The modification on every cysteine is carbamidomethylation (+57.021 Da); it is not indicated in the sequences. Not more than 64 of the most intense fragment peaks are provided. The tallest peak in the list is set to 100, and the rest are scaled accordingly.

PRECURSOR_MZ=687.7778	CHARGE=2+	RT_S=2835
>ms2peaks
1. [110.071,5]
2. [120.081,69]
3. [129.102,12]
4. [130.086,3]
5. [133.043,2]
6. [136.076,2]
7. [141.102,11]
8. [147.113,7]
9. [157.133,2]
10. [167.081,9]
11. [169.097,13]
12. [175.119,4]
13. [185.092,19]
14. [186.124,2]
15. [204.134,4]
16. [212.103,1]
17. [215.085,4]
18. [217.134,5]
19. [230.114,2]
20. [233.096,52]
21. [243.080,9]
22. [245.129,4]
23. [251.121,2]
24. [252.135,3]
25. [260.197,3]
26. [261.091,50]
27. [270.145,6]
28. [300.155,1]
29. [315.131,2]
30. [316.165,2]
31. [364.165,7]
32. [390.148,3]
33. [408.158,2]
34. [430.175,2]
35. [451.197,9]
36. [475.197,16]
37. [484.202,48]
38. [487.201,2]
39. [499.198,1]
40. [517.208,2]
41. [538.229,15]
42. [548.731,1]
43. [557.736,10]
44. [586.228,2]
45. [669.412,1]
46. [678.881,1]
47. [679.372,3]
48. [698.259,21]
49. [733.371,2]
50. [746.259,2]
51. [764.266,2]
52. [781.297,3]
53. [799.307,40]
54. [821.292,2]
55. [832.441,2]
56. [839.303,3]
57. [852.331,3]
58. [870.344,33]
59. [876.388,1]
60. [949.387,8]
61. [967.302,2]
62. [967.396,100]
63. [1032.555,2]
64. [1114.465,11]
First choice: EMFPATCSSCGK
P(correct): 0.99
Other candidates: none
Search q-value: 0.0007
Measured neutral mass: 1373.541 Da
Annotated peaks:
Imm-F	120.081
y1-H2O	129.102
y1-NH3	130.086
Imm-C(cam)	133.043
int PA-CO	141.102
y1	147.113
int PA	169.097
y2-H2O	186.124
y2	204.134
int FP-CO	217.134
a2	233.096
b2-H2O	243.080
int FP	245.129
int PAT-H2O	252.135
b2	261.091
int PAT	270.145
int FPA	316.165
y3	364.165
b3-H2O	390.148
b3	408.158
int PATC	430.175
y4	451.197
y9-H2O^2	475.197
y9^2	484.202
b4-H2O	487.201
int PATCS	517.208
y5	538.229
y10-H2O^2	548.731
y10^2	557.736
y6	698.259
y7-H2O	781.297
y7	799.307
y8-H2O	852.331
y8	870.344
y9-H2O	949.387
y9	967.396
y10	1114.465

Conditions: Protease used: trypsin. Recorded with HCD fragmentation (instrument: Orbitrap Exploris 480).